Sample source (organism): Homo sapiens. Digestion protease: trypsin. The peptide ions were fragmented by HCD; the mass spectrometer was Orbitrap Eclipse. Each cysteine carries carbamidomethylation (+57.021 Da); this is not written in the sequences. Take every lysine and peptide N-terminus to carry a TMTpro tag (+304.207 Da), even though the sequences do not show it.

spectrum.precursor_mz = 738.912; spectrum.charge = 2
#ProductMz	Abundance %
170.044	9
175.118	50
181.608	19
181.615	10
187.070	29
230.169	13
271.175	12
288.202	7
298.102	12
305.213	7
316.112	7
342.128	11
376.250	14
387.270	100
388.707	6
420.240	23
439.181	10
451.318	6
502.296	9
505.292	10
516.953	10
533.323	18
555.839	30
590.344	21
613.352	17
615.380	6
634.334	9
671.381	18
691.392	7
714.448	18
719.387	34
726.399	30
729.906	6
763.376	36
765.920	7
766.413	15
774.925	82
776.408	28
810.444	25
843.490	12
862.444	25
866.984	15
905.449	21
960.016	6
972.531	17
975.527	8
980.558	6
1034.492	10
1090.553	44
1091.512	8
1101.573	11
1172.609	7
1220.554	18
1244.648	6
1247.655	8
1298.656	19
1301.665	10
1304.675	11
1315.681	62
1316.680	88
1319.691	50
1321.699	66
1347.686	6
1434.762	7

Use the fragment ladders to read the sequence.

Precursor m/z 738.912, charge 2+, neutral mass 1475.809 Da.

y series (read from the C-terminus; start 19.018, water plus a proton):
y1 175.118: +156.100 = R
y2 288.202: +113.084 = L/I
y3 387.270: +99.068 = V
y4 502.296: +115.026 = D
y5 615.380: +113.084 = L/I
y6 714.448: +99.068 = V
y7 843.490: +129.042 = E
y8 972.531: +129.041 = E
y9 1101.573: +129.042 = E
The last y ion falls 375.24 short of MH+, which corresponds to A with the terminal +304.21

Starting from a proton (1.007), the b series reads from the N-terminus:
b1 376.250: +375.243 = A with the terminal +304.21
b2 505.292: +129.042 = E
b3 634.334: +129.042 = E
b4 763.376: +129.042 = E
b5 862.444: +99.068 = V
b6 975.527: +113.083 = L/I
b7 1090.553: +115.026 = D
From the last b ion up to MH+ less water: 368.25 = residues left unassigned

We match the spectrum to AEEEVLDVLR, calculated mass 1475.816 Da. These steps cannot tell L from I.

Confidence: high
Matched peaks: y1 = 175.118, y2-NH3 = 271.175, y2 = 288.202, intact tag = 305.213, b1 = 376.250, y3 = 387.270, y4 = 502.296, b2 = 505.292, y5 = 615.380, b3 = 634.334, y6 = 714.448, precursor-H2O²⁺ = 729.906, b4 = 763.376, y7 = 843.490, b5 = 862.444, y8 = 972.531, b6 = 975.527, b7 = 1090.553, y9 = 1101.573